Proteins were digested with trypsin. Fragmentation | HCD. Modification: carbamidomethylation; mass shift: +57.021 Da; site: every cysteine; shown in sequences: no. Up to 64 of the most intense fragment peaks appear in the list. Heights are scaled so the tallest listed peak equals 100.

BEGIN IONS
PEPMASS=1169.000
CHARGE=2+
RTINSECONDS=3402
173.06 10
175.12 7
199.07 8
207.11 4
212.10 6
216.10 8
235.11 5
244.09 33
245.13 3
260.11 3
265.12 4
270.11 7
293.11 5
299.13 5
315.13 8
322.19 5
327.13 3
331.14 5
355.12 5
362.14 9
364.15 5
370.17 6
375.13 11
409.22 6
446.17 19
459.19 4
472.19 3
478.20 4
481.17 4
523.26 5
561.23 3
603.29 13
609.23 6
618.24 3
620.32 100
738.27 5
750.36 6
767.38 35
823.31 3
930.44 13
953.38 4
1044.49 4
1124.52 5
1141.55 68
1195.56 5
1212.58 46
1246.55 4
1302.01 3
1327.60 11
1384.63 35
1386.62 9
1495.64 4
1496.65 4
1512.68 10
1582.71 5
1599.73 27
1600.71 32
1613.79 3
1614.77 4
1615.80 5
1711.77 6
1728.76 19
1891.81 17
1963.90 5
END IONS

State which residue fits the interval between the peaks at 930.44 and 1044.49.
The observed gap, 114.05, agrees with the residue mass of asparagine (N), 114.04.

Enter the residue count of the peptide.
The peptide is 21 residues long.

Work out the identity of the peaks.
- y(1) +R, 175.12
- y(2) +F, 322.19
- y(3) +S, 409.22
- y(4) +N, 523.26
- y(5) +P, 620.32
- y(6) +F, 767.38
- y(7) +Y, 930.44
- y(8) +N, 1044.49
- y(9) +P, 1141.55
- y(10) +A, 1212.58
- y(11) +D, 1327.60
- y(12) +G, 1384.63
- y(13) +Q, 1512.68
- y(14) +S, 1599.73
- y(15) +E, 1728.76
- y(16) +Y, 1891.81
- b(2) +DG, 173.06
- b(3) +A, 244.09
- b(4) +M, 375.13
- b(5) +A, 446.17
- b(6) +Y, 609.23
- b(7) +E, 738.27
- y(5)-NH3, 603.29
- y(6)-NH3, 750.36
- y(9)-NH3, 1124.52
- y(10)-NH3, 1195.56
- y(14)-NH3, 1582.71
- a(3), 216.10
- int. AY-CO, 207.11
- int. PN, 212.10
- int. AY, 235.11
- int. FP, 245.13
- int. GAM, 260.11
- int. YE-CO, 265.12
- int. YE, 293.11
- int. PNS, 299.13
- int. GAMA, 331.14
- int. AYE, 364.15

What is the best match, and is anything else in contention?
DGAMAYESQGDAPNYFPNSFR (0.99)

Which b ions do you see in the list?
b2, b3, b4, b5, b6 and b7.

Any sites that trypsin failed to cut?
None were missed.

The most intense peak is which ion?
mz=620.32; ion=y(5); description=the last 5 residues (PNSFR), charge 1+